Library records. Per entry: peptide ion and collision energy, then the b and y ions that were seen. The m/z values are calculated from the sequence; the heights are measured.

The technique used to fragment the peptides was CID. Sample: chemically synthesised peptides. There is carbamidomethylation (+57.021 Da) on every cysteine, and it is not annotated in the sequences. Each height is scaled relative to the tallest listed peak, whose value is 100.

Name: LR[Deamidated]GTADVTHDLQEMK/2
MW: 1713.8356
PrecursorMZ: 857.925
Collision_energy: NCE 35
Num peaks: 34
271.176 2 b2
278.153 4 y2
429.246 1 b4
450.716 1 y7²⁺
534.259 1 b10²⁺
535.254 2 y4
550.774 2 y9²⁺
590.801 2 b11²⁺
608.287 2 y10²⁺
615.310 3 b6
643.806 1 y11²⁺
648.339 11 y5
654.831 2 b12²⁺
694.330 3 y12²⁺
714.378 3 b7
719.352 3 b13²⁺
722.840 100 y13²⁺
763.365 15 y6
784.872 6 b14²⁺
801.383 6 y14²⁺
815.426 13 b8
900.424 9 y7
952.485 1 b9
1001.472 20 y8
1067.512 4 b10
1100.541 15 y9
1180.596 3 b11
1215.567 11 y10
1286.604 7 y11
1308.654 3 b12
1387.652 1 y12
1437.697 5 b13
1444.674 24 y13
1568.737 3 b14

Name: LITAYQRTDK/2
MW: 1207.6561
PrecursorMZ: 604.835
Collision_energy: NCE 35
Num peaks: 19
227.175 9 b2
262.140 2 y2
328.223 6 b3
363.187 3 y3
399.260 2 b4
405.709 5 y6²⁺
441.227 7 y7²⁺
491.751 100 y8²⁺
519.289 9 y4
531.783 2 b9²⁺
548.293 11 y9²⁺
562.324 2 b5
647.347 15 y5
810.410 28 y6
846.483 5 b7
881.448 20 y7
947.531 4 b8
982.495 57 y8
1062.558 18 b9

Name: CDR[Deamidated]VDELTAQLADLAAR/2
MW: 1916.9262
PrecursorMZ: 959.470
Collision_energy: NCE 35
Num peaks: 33
317.193 15 y3
430.277 28 y4
433.150 14 b3
495.713 3 b8²⁺
515.288 11 y10²⁺
532.218 9 b4
545.304 39 y5
616.341 50 y6
647.245 4 b5
651.803 3 b11²⁺
687.322 4 b12²⁺
729.425 46 y7
743.399 1 y14²⁺
776.288 3 b6
821.942 24 y15²⁺
857.484 72 y8
872.415 22 b16²⁺
889.372 18 b7
928.521 94 y9
990.420 18 b8
1029.569 100 y10
1061.457 16 b9
1142.653 32 y11
1189.515 19 b10
1271.695 11 y12
1302.599 17 b11
1373.637 17 b12
1386.722 52 y13
1485.791 26 y14
1488.663 11 b13
1601.748 20 b14
1672.785 17 b15
1743.822 7 b16

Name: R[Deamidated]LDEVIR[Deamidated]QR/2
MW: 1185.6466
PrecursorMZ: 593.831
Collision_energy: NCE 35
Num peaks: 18
175.119 6 y1
271.176 11 b2
303.178 43 y2
386.203 5 b3
442.745 19 b7²⁺
458.746 7 y7²⁺
460.263 87 y3
506.775 5 b8²⁺
515.246 21 b4
573.347 100 y4
614.314 12 b5
672.415 34 y5
727.398 17 b6
801.458 19 y6
884.484 7 b7
916.485 53 y7
1012.542 6 b8
1029.569 6 y8

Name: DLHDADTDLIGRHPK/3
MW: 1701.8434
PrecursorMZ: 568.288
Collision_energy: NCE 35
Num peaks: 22
244.166 27 y2
354.219 4 y6²⁺
366.177 27 b3
381.224 4 y3
410.761 69 y7²⁺
481.204 12 b4
518.799 58 y9²⁺
537.326 8 y4
552.241 12 b5
576.312 12 y10²⁺
594.347 27 y5
611.831 46 y11²⁺
661.820 15 b12²⁺
667.268 19 b6
669.344 100 y12²⁺
707.431 15 y6
730.350 50 b13²⁺
737.873 100 y13²⁺
768.316 8 b7
778.876 4 b14²⁺
883.343 27 b8
996.427 12 b9

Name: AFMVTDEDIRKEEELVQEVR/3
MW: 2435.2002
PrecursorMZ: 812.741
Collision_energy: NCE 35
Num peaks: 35
274.187 3 y2
350.153 10 b3
403.230 2 y3
449.222 3 b4
501.267 2 y8²⁺
531.289 6 y4
550.269 3 b5
589.779 1 b10²⁺
629.836 2 y10²⁺
630.357 11 y5
665.296 3 b6
707.886 5 y11²⁺
718.348 6 b12²⁺
743.441 7 y6
764.428 31 y12²⁺
782.869 11 b13²⁺
794.339 22 b7
821.942 2 y13²⁺
847.391 5 b14²⁺
872.484 5 y7
886.463 20 y14²⁺
903.933 4 b15²⁺
909.366 2 b8
943.976 28 y15²⁺
953.467 2 b16²⁺
994.500 100 y16²⁺
1001.526 6 y8
1017.496 1 b17²⁺
1022.450 1 b9
1044.034 50 y17²⁺
1082.017 5 b18²⁺
1109.555 33 y18²⁺
1130.569 4 y9
1131.552 4 b19²⁺
1178.551 2 b10

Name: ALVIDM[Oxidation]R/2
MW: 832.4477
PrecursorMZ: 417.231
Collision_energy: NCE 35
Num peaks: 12
175.119 12 y1
185.128 48 b2
275.636 1 y4²⁺
284.197 35 b3
322.154 14 y2
325.171 41 y5²⁺
381.713 8 y6²⁺
397.281 17 b4
437.181 24 y3
512.308 10 b5
550.265 74 y4
649.334 100 y5